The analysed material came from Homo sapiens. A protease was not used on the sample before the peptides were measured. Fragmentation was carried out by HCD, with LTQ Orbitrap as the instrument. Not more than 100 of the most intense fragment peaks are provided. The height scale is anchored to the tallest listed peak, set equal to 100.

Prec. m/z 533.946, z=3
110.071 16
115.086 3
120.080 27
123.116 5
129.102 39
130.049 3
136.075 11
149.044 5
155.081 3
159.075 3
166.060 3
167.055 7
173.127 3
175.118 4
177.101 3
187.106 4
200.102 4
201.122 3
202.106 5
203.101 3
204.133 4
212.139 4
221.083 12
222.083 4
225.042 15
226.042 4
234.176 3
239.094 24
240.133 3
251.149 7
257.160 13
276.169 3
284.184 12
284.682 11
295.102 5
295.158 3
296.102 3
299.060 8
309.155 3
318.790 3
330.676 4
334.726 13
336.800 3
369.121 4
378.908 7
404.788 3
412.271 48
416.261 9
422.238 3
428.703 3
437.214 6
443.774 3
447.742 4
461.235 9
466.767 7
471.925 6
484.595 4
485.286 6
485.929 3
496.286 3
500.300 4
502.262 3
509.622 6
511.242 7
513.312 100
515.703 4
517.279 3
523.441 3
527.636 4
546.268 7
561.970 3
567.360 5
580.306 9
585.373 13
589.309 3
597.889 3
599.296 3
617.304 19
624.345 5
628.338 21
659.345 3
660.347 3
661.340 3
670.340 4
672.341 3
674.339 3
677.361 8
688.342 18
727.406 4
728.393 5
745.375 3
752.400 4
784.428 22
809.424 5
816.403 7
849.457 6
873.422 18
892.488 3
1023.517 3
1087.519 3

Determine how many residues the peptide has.
15 amino acid residues.

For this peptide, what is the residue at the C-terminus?
The residue is arginine (R).

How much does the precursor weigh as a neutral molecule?
1598.816 Da, i.e. (m/z − 1.00728) × 3.

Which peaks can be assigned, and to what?
y1 +R (175.12) | y4 +GLA (416.26) | y5 +P (513.31) | y5^2 (257.16) | y6 +D (628.34) | y7 +V (727.41) | y8 +G (784.43) | b4 (546.27) | b5 +A (617.30) | b5^2 (309.16) | b6 +A (688.34) | b7 +Q (816.40) | b8 +G (873.42) | b8^2 (437.21) | b10 +VD (1087.52) | y5-NH3 (496.29) | y9-H2O^2 (447.74) | b5-H2O (599.30) | b6-CH4SO (624.35) | b7-CH4SO (752.40) | b8-CH4SO (809.42) | b8-NH3^2 (428.70) | b10-CH4SO (1023.52) | a5 (589.31) | a6 (660.35)

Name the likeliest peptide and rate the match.
ERM(ox)LAAQGVDPGLAR (confidence 0.99)

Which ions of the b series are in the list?
b4, b5, b6, b7, b8 and b10.